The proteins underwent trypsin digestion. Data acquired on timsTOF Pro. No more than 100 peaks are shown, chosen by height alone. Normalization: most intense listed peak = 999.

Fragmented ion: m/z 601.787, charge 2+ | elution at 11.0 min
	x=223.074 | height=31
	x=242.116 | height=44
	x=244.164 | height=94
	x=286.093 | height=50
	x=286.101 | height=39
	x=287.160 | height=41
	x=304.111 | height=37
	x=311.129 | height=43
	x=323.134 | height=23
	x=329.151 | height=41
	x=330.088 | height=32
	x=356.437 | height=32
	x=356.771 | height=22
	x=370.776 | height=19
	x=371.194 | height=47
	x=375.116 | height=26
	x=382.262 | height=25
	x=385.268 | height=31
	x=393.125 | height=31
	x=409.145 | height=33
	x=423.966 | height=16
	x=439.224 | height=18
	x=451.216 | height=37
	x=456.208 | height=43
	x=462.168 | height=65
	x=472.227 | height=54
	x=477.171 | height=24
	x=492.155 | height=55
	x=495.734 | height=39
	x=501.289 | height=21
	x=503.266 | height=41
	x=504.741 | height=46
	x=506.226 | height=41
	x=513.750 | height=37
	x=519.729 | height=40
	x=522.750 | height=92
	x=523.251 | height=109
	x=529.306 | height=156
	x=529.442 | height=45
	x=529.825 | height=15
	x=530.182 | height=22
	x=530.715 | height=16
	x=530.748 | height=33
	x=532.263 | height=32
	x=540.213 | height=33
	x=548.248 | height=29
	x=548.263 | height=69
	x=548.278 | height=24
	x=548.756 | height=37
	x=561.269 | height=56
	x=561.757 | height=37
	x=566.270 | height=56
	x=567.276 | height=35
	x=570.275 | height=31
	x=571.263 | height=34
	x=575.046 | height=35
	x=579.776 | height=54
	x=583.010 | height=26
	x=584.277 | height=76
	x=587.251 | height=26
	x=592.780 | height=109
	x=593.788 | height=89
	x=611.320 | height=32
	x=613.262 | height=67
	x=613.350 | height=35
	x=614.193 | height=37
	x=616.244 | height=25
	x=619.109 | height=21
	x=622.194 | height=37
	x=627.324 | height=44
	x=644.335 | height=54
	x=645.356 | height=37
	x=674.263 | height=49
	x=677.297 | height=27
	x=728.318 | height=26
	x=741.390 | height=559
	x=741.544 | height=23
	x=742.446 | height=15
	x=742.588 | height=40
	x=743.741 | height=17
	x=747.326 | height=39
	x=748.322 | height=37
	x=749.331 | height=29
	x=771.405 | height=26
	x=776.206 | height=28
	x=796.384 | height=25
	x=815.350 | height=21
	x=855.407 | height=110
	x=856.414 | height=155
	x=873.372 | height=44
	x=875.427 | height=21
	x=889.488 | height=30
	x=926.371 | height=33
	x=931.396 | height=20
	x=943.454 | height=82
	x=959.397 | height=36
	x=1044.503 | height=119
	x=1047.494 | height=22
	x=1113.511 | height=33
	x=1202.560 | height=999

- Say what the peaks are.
  244.164 → y2 +PK
529.306 → y4 +ER
644.335 → y5 +D
741.390 → y6 +P
371.194 → y6^2
856.414 → y7 +D
943.454 → y8 +S
472.227 → y8^2
1044.503 → y9 +T
522.750 → y9^2
566.270 → y10^2 +S
674.263 → b7
959.397 → b9 +ER
513.750 → y9-18^2
1113.511 → y10-18
242.116 → b3-18
329.151 → b4-18
519.729 → b10-18^2
592.780 → precursor-18^2
1202.560 → precursor
286.101 → TSD-18 internal
304.111 → TSD internal
523.251 → y9^2 13C

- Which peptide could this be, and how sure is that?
  ASTSDPDERPK
Assignment confidence: near certain

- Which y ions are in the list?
  y2, y4, y5, y6, y7, y8, y9 and y10.

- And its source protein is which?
  Acylamino-acid-releasing enzyme (CCNA_03839, A0A0H3CEH6), residues 123 to 133.